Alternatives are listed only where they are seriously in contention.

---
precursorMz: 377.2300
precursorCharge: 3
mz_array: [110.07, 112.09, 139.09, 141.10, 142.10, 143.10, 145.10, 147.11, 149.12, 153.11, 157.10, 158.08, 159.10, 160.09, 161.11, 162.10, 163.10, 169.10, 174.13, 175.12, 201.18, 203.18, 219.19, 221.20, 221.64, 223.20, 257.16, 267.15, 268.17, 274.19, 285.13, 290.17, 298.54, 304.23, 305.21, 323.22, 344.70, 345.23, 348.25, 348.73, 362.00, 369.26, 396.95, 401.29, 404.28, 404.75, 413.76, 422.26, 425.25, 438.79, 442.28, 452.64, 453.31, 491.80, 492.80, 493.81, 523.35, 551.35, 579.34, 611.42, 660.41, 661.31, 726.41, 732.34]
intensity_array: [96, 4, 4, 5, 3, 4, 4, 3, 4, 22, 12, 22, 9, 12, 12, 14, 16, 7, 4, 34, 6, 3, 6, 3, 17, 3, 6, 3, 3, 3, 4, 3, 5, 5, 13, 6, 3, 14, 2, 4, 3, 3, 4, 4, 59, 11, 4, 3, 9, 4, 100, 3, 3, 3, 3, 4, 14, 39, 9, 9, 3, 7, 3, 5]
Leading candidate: (+304.21)-VFHPAVR 0.99
Chemical formula: C46[13C]7H84N15[15N]O11; Error: -2.6 ppm; Bond coverage: 6 of 6; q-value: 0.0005
Peak annotations: 442.28 y4; 110.07 imm. H; 404.28 b1; 551.35 b2; 175.12 y1; 221.64 y4^2+; 345.23 y3; 523.35 a2; 425.25 y4-NH3; 579.34 y5; 169.10 int(PA); 257.16 y2-NH3; 112.09 imm. R-NH3; 285.13 int(FH); 268.17 int(PAV); 274.19 y2; 344.70 b3^2+; 290.17 y5^2+; 726.41 y6; 660.41 a3

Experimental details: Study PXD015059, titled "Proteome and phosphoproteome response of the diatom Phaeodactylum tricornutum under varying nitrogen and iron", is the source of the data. The biological source of the sample is Phaeodactylum tricornutum. Proteolysis: trypsin. Measured on LTQ Orbitrap Velos.